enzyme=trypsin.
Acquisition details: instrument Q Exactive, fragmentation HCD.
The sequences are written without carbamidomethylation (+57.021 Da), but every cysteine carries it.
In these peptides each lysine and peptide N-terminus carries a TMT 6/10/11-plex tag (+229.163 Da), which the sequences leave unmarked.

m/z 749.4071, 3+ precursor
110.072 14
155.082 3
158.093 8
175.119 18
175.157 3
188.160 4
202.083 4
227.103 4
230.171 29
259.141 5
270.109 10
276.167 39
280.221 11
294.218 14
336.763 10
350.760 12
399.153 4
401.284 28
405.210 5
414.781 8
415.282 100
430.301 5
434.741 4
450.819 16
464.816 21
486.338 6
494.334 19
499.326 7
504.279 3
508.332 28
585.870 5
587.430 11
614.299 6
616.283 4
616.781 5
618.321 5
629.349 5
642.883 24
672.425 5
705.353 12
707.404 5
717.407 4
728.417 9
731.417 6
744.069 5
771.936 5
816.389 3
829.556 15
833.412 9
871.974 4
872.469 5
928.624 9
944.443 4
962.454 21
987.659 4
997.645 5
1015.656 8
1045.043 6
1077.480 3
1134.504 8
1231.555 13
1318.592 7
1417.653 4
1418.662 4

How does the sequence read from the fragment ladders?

With m/z 749.4071 and charge 3+, the precursor has a neutral mass of 2245.199 Da.

The y-ion series, read from the C-terminus, with a start of 19.018 (water plus a proton):
y1 175.119: +156.101 = R
y2 276.167: +101.048 = T
y3 405.210: +129.043 = E
y4 504.279: +99.069 = V
y5 618.321: +114.042 = N
y6 705.353: +87.032 = S
y7 833.412: +128.059 = Q
y8 962.454: +129.042 = E
y9 1077.480: +115.026 = D
y10 1134.504: +57.024 = G
y11 1231.555: +97.051 = P
y12 1318.592: +87.037 = S
y13 1417.653: +99.061 = V
Delta mass, final y ion to intact peptide (MH+): 828.55 = unidentified residues

Reading the b ions from the N-terminus, with a proton (1.007) as the start:
b1 587.430: +586.423 = K(+229.16) with the terminal +229.16
b3 829.556: +242.126 = a gap that fits E + L/I (order open)
b4 928.624: +99.068 = V
b5 1015.656: +87.032 = S

What the steps support is K[242.126 Da]VSPGDEQSNVETR; they leave the rest open.

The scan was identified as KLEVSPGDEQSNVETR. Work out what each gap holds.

242.126 Da is LE, whose residues add up to 242.127.
The whole peptide comes to 2245.196 Da, against 2245.199 measured.

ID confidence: 0.99
Peak labels:
b3++	415.282
y2	276.167
intact tag	230.171
b5++	508.332
b8++	642.883
b4++	464.816
y8	962.454
y1	175.119
b3	829.556
b1++	294.218
y11	1231.555
y6	705.353
b2++	350.760
b1	587.430
internal-PGD	270.109
b4	928.624
y7	833.412
b5	1015.656
y10	1134.504
y1-NH3	158.093
y12	1318.592
b5-H2O++	499.326
b9++	707.404
b12++ 13C	872.469
y11++ 13C	616.781
y5	618.321
y3	405.210
y2-NH3	259.141
b5-H2O	997.645
internal-PGDE	399.153
y13 13C	1418.662
b12++	871.974
y11++	616.283
a5	987.659
y13	1417.653
y8-H2O	944.443
internal-SN	202.083
y4	504.279
y9	1077.480
internal-PG	155.082
y7-NH3	816.389